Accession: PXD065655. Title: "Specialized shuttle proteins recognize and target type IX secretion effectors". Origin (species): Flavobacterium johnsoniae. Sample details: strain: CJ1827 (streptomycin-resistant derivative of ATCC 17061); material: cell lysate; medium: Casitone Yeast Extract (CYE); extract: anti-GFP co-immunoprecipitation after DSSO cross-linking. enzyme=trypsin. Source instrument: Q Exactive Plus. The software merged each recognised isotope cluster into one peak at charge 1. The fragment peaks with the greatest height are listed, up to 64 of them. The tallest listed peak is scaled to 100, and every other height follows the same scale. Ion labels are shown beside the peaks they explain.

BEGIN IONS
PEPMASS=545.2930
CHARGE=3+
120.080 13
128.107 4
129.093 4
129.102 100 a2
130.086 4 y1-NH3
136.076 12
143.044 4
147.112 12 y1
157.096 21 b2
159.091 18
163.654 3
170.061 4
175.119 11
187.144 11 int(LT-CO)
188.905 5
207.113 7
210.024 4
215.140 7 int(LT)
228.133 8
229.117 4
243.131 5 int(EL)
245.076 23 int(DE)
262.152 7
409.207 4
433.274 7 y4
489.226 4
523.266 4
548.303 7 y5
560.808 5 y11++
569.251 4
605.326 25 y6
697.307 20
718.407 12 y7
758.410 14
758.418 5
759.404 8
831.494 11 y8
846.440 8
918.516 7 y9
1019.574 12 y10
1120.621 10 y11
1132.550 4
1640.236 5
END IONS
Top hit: GVDELTTSLIGN[Deamidated]GTKK [0.99]
Modified residues: deamidation on N12
Elemental formula: C69H120N18O27
Calculated mass: 1632.8570 Da
Precursor mass error: +0.1 ppm
Intensity explained: 59%
Cleavages seen: 10 of 15
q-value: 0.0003
Source protein: Predicted Zn-dependent peptidase (SAMN05444388_101391, A0A1M5GG65)
Order not shown by the fragments: G1-V2, D3-L5, G13-K15